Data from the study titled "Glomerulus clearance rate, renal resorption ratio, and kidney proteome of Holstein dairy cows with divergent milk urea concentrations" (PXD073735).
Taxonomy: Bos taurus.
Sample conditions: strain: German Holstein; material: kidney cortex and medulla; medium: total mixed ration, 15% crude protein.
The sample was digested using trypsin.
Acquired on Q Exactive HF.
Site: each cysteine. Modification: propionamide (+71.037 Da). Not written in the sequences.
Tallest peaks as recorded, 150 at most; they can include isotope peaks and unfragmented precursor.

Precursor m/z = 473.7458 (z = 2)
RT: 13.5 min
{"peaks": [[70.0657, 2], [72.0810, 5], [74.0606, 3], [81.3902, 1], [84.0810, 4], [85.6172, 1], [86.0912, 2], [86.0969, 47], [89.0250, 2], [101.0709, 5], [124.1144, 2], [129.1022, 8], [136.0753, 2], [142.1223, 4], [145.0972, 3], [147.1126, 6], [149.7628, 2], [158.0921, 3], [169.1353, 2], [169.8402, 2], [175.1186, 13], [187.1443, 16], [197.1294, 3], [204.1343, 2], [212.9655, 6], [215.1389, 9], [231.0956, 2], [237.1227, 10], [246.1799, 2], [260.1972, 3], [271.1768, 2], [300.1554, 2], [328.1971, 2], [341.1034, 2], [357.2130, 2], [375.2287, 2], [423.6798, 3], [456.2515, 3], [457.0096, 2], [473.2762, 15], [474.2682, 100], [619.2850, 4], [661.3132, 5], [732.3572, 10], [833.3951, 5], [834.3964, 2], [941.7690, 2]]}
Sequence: ITAGNDEVK
Assignment confidence: almost certain
Modified residues: none; Elemental formula: C39H67N11O16; Theoretical neutral mass: 945.4767 Da; Precursor mass error: +0.3 ppm; Share of listed intensity explained: 39%; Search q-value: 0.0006; Protein match: ATP-binding cassette sub-family B member 6 (ABCB6, A5D7P7); Position in protein: 691-699; Species: Bos taurus; Observed mass: 945.477 Da; Order taken from the database: G4-D6
Labelled peaks: imm. V (72.08), imm. T (74.06), imm. K-NH3 (84.08), imm. L/I (86.10), y1-H2O (129.10), y1 (147.11), a2 (187.14), b2-H2O (197.13), b2 (215.14), y2 (246.18), y3-H2O (357.21), y3 (375.23), y6 (661.31), y7 (732.36), y8 (833.40), y8+i (834.40)